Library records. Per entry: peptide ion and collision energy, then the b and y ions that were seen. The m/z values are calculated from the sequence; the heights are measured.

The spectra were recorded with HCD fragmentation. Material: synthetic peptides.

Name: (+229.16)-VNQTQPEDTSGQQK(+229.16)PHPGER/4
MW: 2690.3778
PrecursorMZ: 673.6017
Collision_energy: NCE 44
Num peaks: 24
175.119 33 y1
181.095 5 y3^2+
304.162 3 y2
329.239 62 b1
361.183 7 y3
443.282 100 b2
458.236 63 y4
525.306 5 y7^2+
571.340 74 b3
589.336 4 y8^2+
595.295 7 y5
653.365 4 y9^2+
672.388 36 b4
681.876 9 y10^2+
692.347 47 y6
725.392 9 y11^2+
775.915 16 y12^2+
800.446 17 b5
833.429 9 y13^2+
897.950 5 y14^2+
946.477 18 y15^2+
1049.605 4 y7
1177.664 3 y8
1449.776 3 y11

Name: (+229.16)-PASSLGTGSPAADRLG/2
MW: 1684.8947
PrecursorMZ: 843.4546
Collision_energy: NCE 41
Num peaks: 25
189.123 3 y2
327.223 3 b1
345.224 100 y3
398.260 34 b2
460.251 6 y4
485.292 24 b3
531.289 6 y5
572.324 33 b4
602.326 2 y6
685.408 17 b5
699.378 17 y7
742.430 16 b6
749.397 6 b14^2+
786.410 5 y8
900.499 13 b8
944.480 5 y10
987.531 19 b9
1001.501 14 y11
1114.585 6 y12
1155.621 2 b11
1201.617 8 y13
1226.658 2 b12
1288.649 9 y14
1341.685 5 b13
1359.686 5 y15

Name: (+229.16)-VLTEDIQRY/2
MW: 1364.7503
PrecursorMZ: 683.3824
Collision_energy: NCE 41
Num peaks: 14
182.081 8 y1
329.239 53 b1
338.182 10 y2
442.323 26 b2
466.241 6 y3
543.370 15 b3
579.325 62 y4
672.413 19 b4
694.352 6 y5
787.440 100 b5
900.524 11 b6
924.442 8 y7
1028.583 9 b7
1037.526 12 y8

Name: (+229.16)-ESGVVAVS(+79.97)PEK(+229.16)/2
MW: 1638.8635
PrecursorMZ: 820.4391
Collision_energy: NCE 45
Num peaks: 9
359.213 53 b1
376.276 58 y1
446.245 34 b2
503.266 97 b3
505.318 8 y2
602.335 100 b4
701.403 56 b5
772.440 31 b6
871.509 5 b7